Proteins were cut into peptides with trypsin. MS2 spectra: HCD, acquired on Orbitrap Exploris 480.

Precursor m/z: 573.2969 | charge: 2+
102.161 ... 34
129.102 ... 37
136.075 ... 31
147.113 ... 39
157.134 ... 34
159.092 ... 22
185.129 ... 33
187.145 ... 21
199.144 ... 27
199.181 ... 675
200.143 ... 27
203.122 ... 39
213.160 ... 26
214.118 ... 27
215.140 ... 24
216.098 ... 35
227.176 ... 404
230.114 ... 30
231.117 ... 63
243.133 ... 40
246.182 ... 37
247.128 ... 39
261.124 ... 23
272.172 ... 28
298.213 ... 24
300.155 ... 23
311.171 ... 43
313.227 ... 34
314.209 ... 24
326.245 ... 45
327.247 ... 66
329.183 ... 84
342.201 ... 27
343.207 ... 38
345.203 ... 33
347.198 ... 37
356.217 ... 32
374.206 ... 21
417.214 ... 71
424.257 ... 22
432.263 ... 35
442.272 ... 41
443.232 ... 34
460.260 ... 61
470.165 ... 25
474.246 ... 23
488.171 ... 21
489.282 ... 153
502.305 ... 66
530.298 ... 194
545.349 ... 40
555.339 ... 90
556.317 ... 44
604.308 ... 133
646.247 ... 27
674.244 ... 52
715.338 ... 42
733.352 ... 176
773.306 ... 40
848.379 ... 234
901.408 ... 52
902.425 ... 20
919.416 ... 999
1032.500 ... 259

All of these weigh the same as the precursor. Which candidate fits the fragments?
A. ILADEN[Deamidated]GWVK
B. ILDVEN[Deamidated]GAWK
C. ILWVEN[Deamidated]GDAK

Select A (ILADEN[Deamidated]GWVK).

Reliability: 0.99
Fragment annotation: 129.102 is y1-H2O, 147.113 is y1, 157.134 is internal LA-CO, 159.092 is imm(W), 185.129 is internal LA, 199.181 is a2, 227.176 is b2, 246.182 is y2, 298.213 is b3, 300.155 is internal LAD, 432.263 is y3, 489.282 is y4, 604.308 is y5, 715.338 is y6-H2O, 733.352 is y6, 848.379 is y7, 901.408 is y8-H2O, 919.416 is y8, 1032.500 is y9